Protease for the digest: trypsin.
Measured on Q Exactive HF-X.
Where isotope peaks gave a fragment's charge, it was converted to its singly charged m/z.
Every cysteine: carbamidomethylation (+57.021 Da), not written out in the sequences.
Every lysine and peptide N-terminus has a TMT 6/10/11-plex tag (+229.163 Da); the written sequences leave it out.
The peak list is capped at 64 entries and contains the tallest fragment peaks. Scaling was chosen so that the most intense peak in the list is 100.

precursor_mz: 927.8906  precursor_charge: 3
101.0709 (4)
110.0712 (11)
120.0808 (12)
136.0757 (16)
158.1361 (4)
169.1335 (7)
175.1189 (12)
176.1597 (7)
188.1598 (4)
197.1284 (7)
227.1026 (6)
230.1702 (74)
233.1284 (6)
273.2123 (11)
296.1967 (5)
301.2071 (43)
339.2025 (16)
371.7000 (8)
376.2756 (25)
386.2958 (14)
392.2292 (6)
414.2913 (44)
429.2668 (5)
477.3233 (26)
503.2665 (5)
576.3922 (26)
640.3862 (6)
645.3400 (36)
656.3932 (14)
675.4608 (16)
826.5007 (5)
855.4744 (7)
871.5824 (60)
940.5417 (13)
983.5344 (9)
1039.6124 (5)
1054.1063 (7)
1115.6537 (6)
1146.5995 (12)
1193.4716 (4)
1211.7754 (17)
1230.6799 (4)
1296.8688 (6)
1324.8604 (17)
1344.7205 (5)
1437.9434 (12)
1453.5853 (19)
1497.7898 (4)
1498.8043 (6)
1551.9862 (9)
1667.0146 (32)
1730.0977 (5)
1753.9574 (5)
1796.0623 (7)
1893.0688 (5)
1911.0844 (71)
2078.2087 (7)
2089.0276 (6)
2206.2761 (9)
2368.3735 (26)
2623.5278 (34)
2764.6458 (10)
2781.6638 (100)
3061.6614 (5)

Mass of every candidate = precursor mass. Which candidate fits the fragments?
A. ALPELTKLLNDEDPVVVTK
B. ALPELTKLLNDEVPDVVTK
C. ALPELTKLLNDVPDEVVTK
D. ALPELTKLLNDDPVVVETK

It is A, ALPELTKLLNDEDPVVVTK.

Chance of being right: 0.99
Peak labels:
- y1, 376.2756
- y2, 477.3233
- y3, 576.3922
- y4, 675.4608
- y6, 871.5824
- y8, 1115.6537
- y9, 1230.6799
- y10, 1344.7205
- y17, 2368.3735
- b1, 301.2071
- b2, 414.2913
- b4, 640.3862
- b7, 1211.7754
- b8, 1324.8604
- b9, 1437.9434
- b10, 1551.9862
- b11, 1667.0146
- b12, 1796.0623
- b13, 1911.0844
- b15(2+), 1054.1063
- b16, 2206.2761
- b13-18, 1893.0688
- a1, 273.2123
- a2, 386.2958
- a8, 1296.8688
- p, 2781.6638
- internal-PV-28, 169.1335
- internal-PV, 197.1284
- internal-PE, 227.1026
- internal-PVV, 296.1967
- whole tag, 230.1702